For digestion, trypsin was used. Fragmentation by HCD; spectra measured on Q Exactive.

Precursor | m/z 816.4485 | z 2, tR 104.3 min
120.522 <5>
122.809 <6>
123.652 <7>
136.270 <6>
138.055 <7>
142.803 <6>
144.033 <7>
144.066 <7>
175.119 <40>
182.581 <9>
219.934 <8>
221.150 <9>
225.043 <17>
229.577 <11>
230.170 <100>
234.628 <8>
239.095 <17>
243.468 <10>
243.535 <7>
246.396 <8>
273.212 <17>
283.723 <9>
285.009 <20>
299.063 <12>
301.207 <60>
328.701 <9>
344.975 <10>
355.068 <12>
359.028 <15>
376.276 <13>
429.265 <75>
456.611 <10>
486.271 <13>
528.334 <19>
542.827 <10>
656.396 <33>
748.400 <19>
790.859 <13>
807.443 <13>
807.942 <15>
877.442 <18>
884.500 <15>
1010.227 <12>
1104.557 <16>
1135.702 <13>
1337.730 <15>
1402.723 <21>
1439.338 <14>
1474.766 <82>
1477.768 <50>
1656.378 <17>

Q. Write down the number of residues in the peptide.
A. 13 residues in total.

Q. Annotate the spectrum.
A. tag ion = 230.170; b2 = 429.265; b1 = 301.207; y1 = 175.119; b4 = 656.396; y7 = 748.400; b3 = 528.334; y8 = 877.442; a1 = 273.212; y10 = 1104.557; parent-17^2 = 807.942; b6 = 884.500; parent-18^2 = 807.443

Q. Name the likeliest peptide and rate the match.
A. (+229.16)-AQVQVESQLSSAR
Chance of being right: 99%
Other contenders: none found

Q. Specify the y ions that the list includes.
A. y1, y7, y8 and y10.